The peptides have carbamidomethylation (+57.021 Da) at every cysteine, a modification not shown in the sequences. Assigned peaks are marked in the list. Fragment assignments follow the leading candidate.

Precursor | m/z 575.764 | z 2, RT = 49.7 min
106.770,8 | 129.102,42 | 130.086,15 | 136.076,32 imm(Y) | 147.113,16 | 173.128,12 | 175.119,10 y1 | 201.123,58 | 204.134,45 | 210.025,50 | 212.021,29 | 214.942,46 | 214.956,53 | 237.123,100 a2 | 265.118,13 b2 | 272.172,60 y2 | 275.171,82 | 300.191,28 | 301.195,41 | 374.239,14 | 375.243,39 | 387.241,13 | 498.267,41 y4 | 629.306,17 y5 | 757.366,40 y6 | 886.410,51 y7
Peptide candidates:
* TYEQMPEPR (prob. 0.99)
Modified residues: none
Calculated mass: 1149.5125 Da
Cleavages seen: 6 of 8
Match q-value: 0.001
Protein match: NADH-ubiquinone oxidoreductase 20 kDa subunit (NAMH_1422, B9L626)
Observed mass: 1149.513 Da
Order not fixed by the main ion series: T1-Y2, P6-E7

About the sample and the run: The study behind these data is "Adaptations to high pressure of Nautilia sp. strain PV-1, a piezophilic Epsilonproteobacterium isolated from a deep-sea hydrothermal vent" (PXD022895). Taxonomy: Nautilia sp. PV-1. Experimental condition: strain: PV-1; material: cells; genome: NZ_CP026530. Proteolysis was carried out with trypsin. The mass spectrometer used for acquisition was Q Exactive HF.